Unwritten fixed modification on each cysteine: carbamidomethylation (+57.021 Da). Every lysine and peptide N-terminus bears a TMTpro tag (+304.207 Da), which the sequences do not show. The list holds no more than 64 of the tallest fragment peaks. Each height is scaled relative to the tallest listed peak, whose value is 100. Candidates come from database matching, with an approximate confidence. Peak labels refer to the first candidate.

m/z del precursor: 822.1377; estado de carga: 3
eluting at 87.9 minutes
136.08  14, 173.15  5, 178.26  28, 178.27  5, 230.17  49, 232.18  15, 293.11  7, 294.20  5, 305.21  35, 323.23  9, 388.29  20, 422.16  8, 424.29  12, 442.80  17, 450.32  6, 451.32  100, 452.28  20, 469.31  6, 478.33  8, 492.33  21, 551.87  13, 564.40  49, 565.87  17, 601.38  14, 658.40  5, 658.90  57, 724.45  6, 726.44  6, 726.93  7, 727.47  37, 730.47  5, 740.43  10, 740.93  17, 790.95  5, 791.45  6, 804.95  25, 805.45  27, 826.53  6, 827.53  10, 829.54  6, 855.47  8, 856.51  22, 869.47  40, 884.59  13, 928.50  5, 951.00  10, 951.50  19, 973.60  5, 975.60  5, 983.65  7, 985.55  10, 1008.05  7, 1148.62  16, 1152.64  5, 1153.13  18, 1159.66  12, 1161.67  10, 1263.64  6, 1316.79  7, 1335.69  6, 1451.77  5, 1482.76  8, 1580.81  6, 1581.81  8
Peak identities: 451.32 -> y1 +K, 564.40 -> y2 +I, 727.47 -> y3 +Y, 856.51 -> y4 +E, 985.55 -> y5 +E, 1148.62 -> y6 +Y, 1263.64 -> y7 +D, 1580.81 -> y10 +VFA, 452.28 -> b1 +F, 884.59 -> b2 +K, 442.80 -> b2 2+, 983.65 -> b3 +V, 492.33 -> b3 2+, 565.87 -> b4 2+ +F, 601.38 -> b5 2+ +A, 1316.79 -> b6 +D, 658.90 -> b6 2+, 740.43 -> b7 2+ +Y, 804.95 -> b8 2+ +E, 869.47 -> b9 2+ +E, 951.00 -> b10 2+ +Y, 424.29 -> a1, 293.11 -> int YE, 422.16 -> int YEE, 136.08 -> imm(Y), 305.21 -> whole tag, 740.93 -> b7 2+ iso1, 805.45 -> b8 2+ iso1, 951.50 -> b10 2+ iso1, 1581.81 -> y10 iso1
Candidates, best first:
  FKVFADYEEYIK (confidence 0.99)
Mass error: +1.7 ppm; Share of listed intensity explained: 67%; Species: Mus musculus; Precursor neutral mass: 2463.391 Da; Order not fixed by the main ion series: none

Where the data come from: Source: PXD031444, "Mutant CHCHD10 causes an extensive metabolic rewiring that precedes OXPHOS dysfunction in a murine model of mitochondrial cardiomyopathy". In terms of species, the sample is from Mus musculus. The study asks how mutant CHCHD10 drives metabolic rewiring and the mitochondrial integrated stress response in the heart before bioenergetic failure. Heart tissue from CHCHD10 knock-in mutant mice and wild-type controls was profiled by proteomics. The sample: material: heart. The proteins had been digested by trypsin. Instrument: Orbitrap Fusion Lumos, HCD.